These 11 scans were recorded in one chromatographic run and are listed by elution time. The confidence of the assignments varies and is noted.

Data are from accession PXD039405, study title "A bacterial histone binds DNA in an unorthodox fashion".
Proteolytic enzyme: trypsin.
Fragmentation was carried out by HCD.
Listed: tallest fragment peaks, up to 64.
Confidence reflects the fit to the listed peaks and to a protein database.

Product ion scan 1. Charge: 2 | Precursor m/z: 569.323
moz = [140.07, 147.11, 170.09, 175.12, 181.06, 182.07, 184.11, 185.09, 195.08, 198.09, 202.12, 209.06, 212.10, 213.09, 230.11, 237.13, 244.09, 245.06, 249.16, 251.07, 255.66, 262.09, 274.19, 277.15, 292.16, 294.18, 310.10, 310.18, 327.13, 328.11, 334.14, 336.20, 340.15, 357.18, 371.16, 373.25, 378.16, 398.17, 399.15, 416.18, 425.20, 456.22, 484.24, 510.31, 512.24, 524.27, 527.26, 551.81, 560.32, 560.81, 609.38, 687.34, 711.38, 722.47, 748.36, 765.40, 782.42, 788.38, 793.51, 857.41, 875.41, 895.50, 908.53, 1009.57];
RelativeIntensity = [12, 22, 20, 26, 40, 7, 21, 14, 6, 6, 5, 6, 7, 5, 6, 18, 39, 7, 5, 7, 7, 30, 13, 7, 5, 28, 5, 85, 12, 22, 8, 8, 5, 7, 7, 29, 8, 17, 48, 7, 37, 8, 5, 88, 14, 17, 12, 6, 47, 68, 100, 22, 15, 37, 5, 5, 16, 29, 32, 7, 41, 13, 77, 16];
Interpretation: QTDAIVHVVR, probability 99%
Fragment ions: y1 = 175.12 | y2 = 274.19 | y3 = 373.25 | y4 = 510.31 | y5 = 609.38 | y6 = 722.47 | y7 = 793.51 | y8 = 908.53 | y9 = 1009.57 | b2 = 230.11 | b4 = 416.18 | b7 = 765.40 | b2-H2O = 212.10 | b2-NH3 = 213.09 | b3-H2O = 327.13 | b3-NH3 = 328.11 | b4-H2O = 398.17 | b4-NH3 = 399.15 | b5-NH3 = 512.24 | b7-NH3 = 748.36 | a2 = 202.12 | precursor-H2O 2+ = 560.32 | precursor-NH3 2+ = 560.81 | internal VH = 237.13 | internal VHV = 336.20

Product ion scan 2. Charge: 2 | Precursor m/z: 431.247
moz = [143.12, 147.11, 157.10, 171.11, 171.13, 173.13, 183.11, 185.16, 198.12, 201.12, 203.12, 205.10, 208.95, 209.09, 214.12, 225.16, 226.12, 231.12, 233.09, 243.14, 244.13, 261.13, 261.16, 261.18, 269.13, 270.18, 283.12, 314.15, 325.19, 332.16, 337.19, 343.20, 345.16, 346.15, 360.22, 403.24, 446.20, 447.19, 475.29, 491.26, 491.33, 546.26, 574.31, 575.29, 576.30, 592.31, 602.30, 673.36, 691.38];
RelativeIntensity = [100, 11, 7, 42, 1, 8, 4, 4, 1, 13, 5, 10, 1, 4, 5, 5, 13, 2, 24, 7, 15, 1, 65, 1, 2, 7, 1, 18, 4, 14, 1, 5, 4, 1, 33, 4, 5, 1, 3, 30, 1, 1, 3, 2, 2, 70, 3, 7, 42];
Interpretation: GLVTMVNK, probability 99%
Fragment ions: y1 = 147.11 | y2 = 261.16 | y3 = 360.22 | y4 = 491.26 | y5 = 592.31 | y6 = 691.38 | b2 = 171.11 | b3 = 270.18 | y2-H2O = 243.14 | y2-NH3 = 244.13 | y3-NH3 = 343.20 | y5-NH3 = 575.29 | y6-H2O = 673.36 | y6-H2O 2+ = 337.19 | a2 = 143.12 | internal VT-CO = 173.13 | internal VT-H2O = 183.11 | internal VT = 201.12 | internal MV-CO = 203.12 | internal TM-CO = 205.10 | internal VN = 214.12 | internal MV = 231.12 | internal TM = 233.09 | internal VTM-H2O = 314.15 | internal VTM = 332.16 | internal MVN = 345.16 | internal TMVN = 446.20

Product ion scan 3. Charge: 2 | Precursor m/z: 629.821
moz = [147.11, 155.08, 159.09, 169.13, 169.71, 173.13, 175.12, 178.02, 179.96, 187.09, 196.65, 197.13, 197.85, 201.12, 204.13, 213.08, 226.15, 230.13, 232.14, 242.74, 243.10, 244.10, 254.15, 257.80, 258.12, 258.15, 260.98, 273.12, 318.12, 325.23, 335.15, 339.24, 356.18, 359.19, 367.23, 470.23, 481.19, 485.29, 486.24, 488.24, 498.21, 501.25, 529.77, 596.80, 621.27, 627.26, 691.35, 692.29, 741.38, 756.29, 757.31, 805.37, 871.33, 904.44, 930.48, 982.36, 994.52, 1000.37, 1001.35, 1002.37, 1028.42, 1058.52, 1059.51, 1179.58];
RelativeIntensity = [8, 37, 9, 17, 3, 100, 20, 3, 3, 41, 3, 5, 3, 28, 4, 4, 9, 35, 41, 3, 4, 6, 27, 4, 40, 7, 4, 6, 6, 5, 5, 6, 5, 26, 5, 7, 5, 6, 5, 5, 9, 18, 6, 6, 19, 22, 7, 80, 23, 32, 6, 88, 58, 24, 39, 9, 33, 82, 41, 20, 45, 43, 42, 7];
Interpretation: TVGPVLGM(ox)EPDK, probability 99%
Fragment ions: y1 = 147.11 | y3 = 359.19 | y4 = 488.24 | y6 = 692.29 | y7 = 805.37 | y8 = 904.44 | y9 2+ = 501.25 | y10 = 1058.52 | b2 = 201.12 | b3 = 258.15 | y4-H2O = 470.23 | y7-CH4SO = 741.38 | y10-CH4SO = 994.52 | a2 = 173.13 | internal VGP = 254.15 | internal GPVL = 367.23
Probable second peptide in the scan: AWEDEEYC(cam)R, charge 2, m/z 629.25; its peaks: y1 = 175.12 | b2 = 258.12 | y2 = 335.15 | y3 = 498.21 | y4 = 627.26 | y5 = 756.29 | y6 = 871.33 | y7 = 1000.37

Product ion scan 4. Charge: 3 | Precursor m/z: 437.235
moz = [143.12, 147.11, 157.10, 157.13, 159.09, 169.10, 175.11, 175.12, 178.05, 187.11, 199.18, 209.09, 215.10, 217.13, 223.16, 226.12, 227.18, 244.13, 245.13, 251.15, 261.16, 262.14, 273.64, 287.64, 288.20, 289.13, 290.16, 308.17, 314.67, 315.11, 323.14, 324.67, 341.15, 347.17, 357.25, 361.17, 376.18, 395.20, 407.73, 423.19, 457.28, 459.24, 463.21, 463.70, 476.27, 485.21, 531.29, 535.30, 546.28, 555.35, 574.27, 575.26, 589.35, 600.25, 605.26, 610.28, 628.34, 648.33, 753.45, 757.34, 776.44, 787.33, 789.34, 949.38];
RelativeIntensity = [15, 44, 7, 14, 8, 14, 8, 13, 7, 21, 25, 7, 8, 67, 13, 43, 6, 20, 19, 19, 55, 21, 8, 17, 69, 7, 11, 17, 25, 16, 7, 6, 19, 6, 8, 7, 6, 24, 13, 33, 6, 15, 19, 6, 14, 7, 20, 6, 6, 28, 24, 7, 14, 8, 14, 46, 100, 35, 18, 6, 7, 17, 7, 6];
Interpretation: HLADHFLTIDK, probability 99%
Fragment ions: y1 = 147.11 | y2 = 262.14 | y4 = 476.27 | y5 = 589.35 | b2 = 251.15 | b5 = 574.27 | b5 2+ = 287.64 | b6 2+ = 361.17 | y2-H2O = 244.13 | b8-H2O 2+ = 459.24 | a2 = 223.16 | a5 = 546.28

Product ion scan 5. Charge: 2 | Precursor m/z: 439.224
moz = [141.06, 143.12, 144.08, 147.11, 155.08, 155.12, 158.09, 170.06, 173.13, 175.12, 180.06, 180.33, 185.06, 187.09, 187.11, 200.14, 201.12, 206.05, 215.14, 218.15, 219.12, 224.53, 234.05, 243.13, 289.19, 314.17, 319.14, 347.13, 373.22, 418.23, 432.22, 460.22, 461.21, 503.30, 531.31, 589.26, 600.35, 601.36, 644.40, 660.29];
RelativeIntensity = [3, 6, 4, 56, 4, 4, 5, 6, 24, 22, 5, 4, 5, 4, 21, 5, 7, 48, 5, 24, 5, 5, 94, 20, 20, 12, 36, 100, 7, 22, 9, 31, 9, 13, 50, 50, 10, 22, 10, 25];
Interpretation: TNMELAAK, probability 80%
Fragment ions: y1 = 147.11 | y2 = 218.15 | y3 = 289.19 | y5 = 531.31 | b5 = 589.26 | b6 = 660.29 | y2-H2O = 200.14 | y2-NH3 = 201.12 | a3 = 319.14 | internal EL-CO = 215.14 | internal EL = 243.13 | internal ELA = 314.17

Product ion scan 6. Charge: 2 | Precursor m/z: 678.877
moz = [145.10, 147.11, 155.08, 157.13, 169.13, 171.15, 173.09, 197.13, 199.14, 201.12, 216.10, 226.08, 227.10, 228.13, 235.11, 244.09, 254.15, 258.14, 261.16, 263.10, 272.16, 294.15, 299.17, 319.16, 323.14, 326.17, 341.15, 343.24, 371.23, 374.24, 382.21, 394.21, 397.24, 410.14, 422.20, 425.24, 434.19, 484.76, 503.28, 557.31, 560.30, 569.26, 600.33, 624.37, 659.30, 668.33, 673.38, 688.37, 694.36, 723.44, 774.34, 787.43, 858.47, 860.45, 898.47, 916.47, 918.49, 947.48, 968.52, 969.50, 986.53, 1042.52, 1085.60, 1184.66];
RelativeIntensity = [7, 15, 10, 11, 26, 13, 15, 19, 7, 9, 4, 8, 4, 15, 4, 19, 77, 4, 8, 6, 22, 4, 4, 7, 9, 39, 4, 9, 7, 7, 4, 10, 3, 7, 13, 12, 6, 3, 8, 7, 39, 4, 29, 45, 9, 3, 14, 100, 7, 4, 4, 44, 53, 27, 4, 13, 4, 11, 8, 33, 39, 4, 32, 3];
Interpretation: ATVVQANIGNLEK, probability 99%
Fragment ions: y1 = 147.11 | y4 = 503.28 | y5 = 560.30 | y6 = 673.38 | y7 = 787.43 | y8 = 858.47 | y9 = 986.53 | y10 = 1085.60 | y11 = 1184.66 | b2 = 173.09 | b3 = 272.16 | b4 = 371.23 | b10 = 968.52 | y2-H2O = 258.14 | y9-NH3 = 969.50 | y9-H2O 2+ = 484.76 | b2-H2O = 155.08 | b3-H2O = 254.15 | a2 = 145.10 | a4 = 343.24 | internal VV-CO = 171.15 | internal VV = 199.14 | internal TV = 201.12 | internal VQ = 228.13 | internal VQA = 299.17
Probable second peptide in the scan: ENPVEVPPSLM(ox)K, charge 2, m/z 678.35; its peaks: b2 = 244.09 | y2 = 294.15 | b3 = 341.15 | b5 = 569.26 | b6 = 668.33 | y6 = 688.37

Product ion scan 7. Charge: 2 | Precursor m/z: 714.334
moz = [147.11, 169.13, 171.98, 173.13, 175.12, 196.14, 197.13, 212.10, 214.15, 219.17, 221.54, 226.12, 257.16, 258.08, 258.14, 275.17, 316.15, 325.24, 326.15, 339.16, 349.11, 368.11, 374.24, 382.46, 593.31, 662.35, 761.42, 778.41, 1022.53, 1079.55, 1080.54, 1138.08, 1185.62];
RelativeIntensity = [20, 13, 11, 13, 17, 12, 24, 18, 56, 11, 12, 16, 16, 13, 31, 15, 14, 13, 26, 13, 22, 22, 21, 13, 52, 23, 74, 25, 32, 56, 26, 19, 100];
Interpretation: NSM(ox)GPFFEQVQK, probability 99%
Fragment ions: y1 = 147.11 | y2 = 275.17 | y3 = 374.24 | y6 = 778.41 | y8 = 1022.53 | y9 = 1079.55 | b3 = 349.11 | y2-H2O = 257.16 | y2-NH3 = 258.14

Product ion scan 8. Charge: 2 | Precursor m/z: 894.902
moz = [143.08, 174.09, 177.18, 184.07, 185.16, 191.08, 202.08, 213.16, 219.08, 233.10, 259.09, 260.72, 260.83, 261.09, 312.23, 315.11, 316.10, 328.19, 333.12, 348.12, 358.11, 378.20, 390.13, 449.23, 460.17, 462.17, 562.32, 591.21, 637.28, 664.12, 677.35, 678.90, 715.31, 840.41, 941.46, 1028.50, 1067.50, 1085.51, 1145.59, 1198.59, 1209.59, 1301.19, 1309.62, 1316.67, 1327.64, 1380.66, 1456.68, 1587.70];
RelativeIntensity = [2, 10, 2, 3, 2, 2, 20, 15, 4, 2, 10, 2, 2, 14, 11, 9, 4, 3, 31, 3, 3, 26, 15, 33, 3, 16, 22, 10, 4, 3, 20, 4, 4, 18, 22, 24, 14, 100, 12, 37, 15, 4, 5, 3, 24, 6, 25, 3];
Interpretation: NSMEELGSTYDIASGSK, probability 99%
Fragment ions: y4 = 378.20 | y5 = 449.23 | y6 = 562.32 | y7 = 677.35 | y8 = 840.41 | y9 = 941.46 | y10 = 1028.50 | y11 = 1085.51 | y12 = 1198.59 | y13 = 1327.64 | y14 = 1456.68 | y15 = 1587.70 | b2 = 202.08 | b3 = 333.12 | b4 = 462.17 | b5 = 591.21 | y11-H2O = 1067.50 | y13-H2O = 1309.62 | b2-H2O = 184.07 | b3-H2O = 315.11 | b3-NH3 = 316.10 | a2 = 174.09 | internal SM-CO = 191.08 | internal SM = 219.08 | internal ME-CO = 233.10 | internal EE = 259.09 | internal ME = 261.09 | internal SME = 348.12 | internal MEE = 390.13

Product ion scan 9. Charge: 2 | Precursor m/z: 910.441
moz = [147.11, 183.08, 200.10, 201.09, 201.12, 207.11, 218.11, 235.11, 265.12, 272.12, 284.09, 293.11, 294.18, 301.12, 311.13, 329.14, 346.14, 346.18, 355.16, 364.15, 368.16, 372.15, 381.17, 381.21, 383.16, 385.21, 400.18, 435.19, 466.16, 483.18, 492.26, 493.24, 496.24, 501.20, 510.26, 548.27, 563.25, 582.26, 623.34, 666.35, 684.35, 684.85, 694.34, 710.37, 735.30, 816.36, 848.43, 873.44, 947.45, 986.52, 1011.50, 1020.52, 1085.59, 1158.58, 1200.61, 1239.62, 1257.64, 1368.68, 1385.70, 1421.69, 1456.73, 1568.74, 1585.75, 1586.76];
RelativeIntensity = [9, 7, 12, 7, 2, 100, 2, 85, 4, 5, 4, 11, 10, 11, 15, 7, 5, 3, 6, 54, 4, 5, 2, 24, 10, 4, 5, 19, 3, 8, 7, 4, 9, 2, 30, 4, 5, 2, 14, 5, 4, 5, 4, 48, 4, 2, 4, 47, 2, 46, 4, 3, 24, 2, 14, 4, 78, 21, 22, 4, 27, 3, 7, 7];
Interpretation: AYEAQGDVLYSIESFK, probability 99%
Fragment ions: y1 = 147.11 | y2 = 294.18 | y3 = 381.21 | y4 = 510.26 | y5 = 623.34 | y6 = 710.37 | y7 = 873.44 | y8 = 986.52 | y9 = 1085.59 | y10 = 1200.61 | y11 = 1257.64 | y12 = 1385.70 | y13 = 1456.73 | b2 = 235.11 | b3 = 364.15 | b4 = 435.19 | b5 = 563.25 | b7 = 735.30 | b9 = 947.45 | y11-H2O = 1239.62 | y12-NH3 = 1368.68 | y12-H2O 2+ = 684.35 | y14-NH3 = 1568.74 | b3-H2O = 346.14 | a2 = 207.11 | internal EA-H2O = 183.08 | internal AQ = 200.10 | internal EA = 201.09 | internal SI = 201.12 | internal YE-CO = 265.12 | internal GDV = 272.12 | internal YE = 293.11 | internal QGD = 301.12 | internal EAQ-H2O = 311.13 | internal EAQ = 329.14 | internal AQGD = 372.15 | internal GDVL = 385.21 | internal QGDV = 400.18 | y12-H2O 2+ iso1 = 684.85

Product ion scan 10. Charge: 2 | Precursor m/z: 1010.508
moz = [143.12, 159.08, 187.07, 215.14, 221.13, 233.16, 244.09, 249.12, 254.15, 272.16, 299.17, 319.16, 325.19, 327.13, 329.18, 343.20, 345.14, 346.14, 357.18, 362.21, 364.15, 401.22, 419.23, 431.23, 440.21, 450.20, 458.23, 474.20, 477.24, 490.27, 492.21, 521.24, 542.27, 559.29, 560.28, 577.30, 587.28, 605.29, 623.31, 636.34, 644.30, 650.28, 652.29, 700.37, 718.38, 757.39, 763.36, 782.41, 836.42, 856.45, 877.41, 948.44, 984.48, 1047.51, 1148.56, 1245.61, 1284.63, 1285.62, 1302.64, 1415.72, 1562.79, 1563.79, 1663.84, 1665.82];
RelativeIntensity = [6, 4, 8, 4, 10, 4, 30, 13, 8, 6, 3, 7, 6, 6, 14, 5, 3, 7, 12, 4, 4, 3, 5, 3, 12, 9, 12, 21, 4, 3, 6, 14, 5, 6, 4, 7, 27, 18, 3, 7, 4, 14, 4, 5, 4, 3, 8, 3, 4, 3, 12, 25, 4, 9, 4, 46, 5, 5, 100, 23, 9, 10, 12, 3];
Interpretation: DAGITFIGPTVANIEAMGDK, probability 99%
Fragment ions: y3 = 319.16 | y4 = 450.20 | y5 = 521.24 | y6 = 650.28 | y7 = 763.36 | y8 = 877.41 | y9 = 948.44 | y10 = 1047.51 | y11 = 1148.56 | y12 = 1245.61 | y12 2+ = 623.31 | y13 = 1302.64 | y14 = 1415.72 | y15 = 1562.79 | y16 = 1663.84 | b2 = 187.07 | b3 = 244.09 | b4 = 357.18 | b5 = 458.23 | b6 = 605.29 | b7 = 718.38 | y13-H2O = 1284.63 | b5-H2O = 440.21 | b6-H2O = 587.28 | b7-H2O = 700.37 | b8-H2O = 757.39 | a2 = 159.08 | a4 = 329.18 | a6 = 577.30 | internal IT = 215.14 | internal TF-CO = 221.13 | internal TF = 249.12 | internal GIT-H2O = 254.15 | internal GIT = 272.16 | internal ANI = 299.17 | internal AGIT = 343.20 | internal ITF = 362.21 | internal GITF = 419.23 | y15 iso1 = 1563.79

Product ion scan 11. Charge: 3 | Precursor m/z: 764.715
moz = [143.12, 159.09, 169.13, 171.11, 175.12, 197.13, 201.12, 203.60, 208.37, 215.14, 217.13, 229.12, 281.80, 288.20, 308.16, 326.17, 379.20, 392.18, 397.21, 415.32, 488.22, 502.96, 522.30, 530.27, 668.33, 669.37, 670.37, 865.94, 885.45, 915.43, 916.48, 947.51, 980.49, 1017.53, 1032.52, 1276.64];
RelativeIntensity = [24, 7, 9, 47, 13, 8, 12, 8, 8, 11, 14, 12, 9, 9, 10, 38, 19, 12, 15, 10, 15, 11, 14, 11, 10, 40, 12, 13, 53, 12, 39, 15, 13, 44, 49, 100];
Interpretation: AVEMGVTSIQPFFSEFSFLR, probability 90%
Fragment ions: y1 = 175.12 | y2 = 288.20 | y4 = 522.30 | y5 = 669.37 | y7 = 885.45 | y8 = 1032.52 | y10 = 1276.64 | b2 = 171.11 | b5 = 488.22 | a2 = 143.12 | internal VT = 201.12 | internal VE = 229.12